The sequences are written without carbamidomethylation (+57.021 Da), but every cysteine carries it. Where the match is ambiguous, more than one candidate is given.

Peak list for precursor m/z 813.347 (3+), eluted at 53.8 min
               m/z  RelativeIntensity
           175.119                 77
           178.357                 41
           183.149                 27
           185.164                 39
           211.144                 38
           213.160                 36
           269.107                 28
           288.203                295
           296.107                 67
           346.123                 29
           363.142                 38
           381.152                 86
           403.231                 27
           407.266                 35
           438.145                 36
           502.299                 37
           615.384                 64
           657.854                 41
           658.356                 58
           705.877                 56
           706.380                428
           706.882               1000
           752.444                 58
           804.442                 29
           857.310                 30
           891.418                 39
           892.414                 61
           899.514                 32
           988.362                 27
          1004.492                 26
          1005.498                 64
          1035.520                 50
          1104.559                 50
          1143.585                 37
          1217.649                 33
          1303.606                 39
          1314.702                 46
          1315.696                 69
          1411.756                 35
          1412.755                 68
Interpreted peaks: y1+ = 175.12, y2+ = 288.20, y3+ = 403.23, y4+ = 502.30, y5+ = 615.38, y6+ = 752.44, y7+ = 899.51, y9+ = 1143.59, y10+ = 1303.61, b3+ = 381.15, b7+ = 857.31, b8+ = 988.36, b3-H2O+ = 363.14, internal TED = 346.12
Match: NEHMTEDMFCDEFHLVDLR
Confidence: very high
Mods: only the fixed ones
Calculated monoisotopic mass: 2437.0137 Da
Backbone bonds with an ion: 12 of 18
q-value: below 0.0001
Protein: GDP-mannose 3,5-epimerase (At5g28840, Q93VR3)
Residues: 62-80
Neutral mass: 2437.019 Da
Residues whose order the peaks leave open: N1-H3, M4-D7, D11-E12

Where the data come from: The sample under study is from Arabidopsis thaliana. Experimental condition: material: whole seedlings; time: 11 days old. The sample was digested using trypsin. Instrument: Orbitrap Fusion Lumos, HCD.